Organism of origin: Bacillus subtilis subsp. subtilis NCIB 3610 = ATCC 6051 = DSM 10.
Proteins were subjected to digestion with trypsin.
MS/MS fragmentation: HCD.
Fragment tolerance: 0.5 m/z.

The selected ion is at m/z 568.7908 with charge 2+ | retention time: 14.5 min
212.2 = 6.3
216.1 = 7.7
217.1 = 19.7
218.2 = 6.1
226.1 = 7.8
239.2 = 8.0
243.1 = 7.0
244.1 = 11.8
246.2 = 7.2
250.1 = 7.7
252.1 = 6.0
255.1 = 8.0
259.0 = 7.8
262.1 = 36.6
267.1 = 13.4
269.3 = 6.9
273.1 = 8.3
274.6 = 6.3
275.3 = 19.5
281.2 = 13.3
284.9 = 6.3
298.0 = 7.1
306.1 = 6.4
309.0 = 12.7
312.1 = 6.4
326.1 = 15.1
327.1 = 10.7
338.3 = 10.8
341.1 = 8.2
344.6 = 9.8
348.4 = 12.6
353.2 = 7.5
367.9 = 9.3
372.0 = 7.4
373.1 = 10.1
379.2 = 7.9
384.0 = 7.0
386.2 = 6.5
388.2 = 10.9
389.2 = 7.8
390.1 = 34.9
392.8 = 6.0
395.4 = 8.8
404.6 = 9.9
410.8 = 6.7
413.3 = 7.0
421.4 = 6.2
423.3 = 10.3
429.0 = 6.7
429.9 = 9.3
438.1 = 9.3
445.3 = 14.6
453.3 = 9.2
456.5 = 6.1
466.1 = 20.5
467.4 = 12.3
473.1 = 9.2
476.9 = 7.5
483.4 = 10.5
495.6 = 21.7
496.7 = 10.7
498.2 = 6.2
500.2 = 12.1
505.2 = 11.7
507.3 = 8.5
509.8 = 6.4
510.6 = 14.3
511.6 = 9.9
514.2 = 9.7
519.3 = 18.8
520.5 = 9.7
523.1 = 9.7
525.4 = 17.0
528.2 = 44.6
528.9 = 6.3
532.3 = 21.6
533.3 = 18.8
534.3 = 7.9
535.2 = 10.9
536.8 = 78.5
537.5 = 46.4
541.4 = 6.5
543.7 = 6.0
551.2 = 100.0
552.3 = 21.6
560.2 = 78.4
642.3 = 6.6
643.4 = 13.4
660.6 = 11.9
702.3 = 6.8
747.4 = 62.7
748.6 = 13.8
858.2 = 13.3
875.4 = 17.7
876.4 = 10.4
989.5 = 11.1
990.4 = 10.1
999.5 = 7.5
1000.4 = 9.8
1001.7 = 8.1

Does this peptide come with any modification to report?
Yes, the peptide is modified: oxidation on M1.

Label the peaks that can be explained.
275.3: y2; 388.2: y3; 445.3: y4; 532.3: y5; 660.6: y6; 747.4: y7; 875.4: y8; 989.5: y9; 262.1: b2; 390.1: b3; 643.4: y6-17; 244.1: b2-18; 373.1: b3-17; 560.2: precursor-18^2+; 748.6: y7 iso1; 876.4: y8 iso1

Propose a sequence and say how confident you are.
M(+15.99)NQSQSGLKK
Estimated confidence: secure, 99%
Close rivals: none